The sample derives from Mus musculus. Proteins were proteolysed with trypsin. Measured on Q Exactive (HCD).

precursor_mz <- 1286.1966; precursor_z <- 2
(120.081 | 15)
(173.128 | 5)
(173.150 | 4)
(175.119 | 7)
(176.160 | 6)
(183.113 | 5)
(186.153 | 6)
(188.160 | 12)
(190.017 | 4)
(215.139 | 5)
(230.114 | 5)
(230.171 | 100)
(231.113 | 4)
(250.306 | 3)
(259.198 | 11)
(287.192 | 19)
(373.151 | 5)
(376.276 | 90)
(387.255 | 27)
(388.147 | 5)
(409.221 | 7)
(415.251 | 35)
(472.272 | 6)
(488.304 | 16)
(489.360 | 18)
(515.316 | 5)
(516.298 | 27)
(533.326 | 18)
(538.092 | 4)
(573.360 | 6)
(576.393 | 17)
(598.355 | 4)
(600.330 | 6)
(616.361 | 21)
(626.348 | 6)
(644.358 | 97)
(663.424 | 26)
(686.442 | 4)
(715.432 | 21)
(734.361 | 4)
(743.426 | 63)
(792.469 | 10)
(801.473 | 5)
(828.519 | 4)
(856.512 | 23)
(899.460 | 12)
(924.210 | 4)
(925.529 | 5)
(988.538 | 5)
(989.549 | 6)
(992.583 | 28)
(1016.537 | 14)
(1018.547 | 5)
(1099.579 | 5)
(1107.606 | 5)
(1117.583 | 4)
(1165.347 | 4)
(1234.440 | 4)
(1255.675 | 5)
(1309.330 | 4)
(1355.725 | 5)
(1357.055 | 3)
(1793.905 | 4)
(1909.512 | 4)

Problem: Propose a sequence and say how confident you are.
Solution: (tmt)-GQTQVLC(cam)TVTFDSLESSIK(tmt)
Probability: 99%
Not ruled out: none

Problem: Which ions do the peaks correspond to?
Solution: 120.081 -> imm F, 230.114 -> internal QT, 230.171 -> intact tag, 259.198 -> a1, 287.192 -> b1, 376.276 -> y1, 387.255 -> a2, 415.251 -> b2, 488.304 -> a3, 489.360 -> y2, 516.298 -> b3, 576.393 -> y3, 616.361 -> a4, 626.348 -> b4-H2O, 644.358 -> b4, 663.424 -> y4, 715.432 -> a5, 743.426 -> b5, 792.469 -> y5, 828.519 -> a6, 856.512 -> b6, 992.583 -> y7, 1016.537 -> b7, 1099.579 -> b8-H2O, 1107.606 -> y8, 1117.583 -> b8, 1355.725 -> y10

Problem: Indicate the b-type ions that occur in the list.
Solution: b1, b2, b3, b4, b5, b6, b7 and b8.

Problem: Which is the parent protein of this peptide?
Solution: Polyribonucleotide nucleotidyltransferase 1, mitochondrial (Pnpt1, Q8K1R3), residues 389 to 407.

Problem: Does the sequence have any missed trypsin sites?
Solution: None were missed.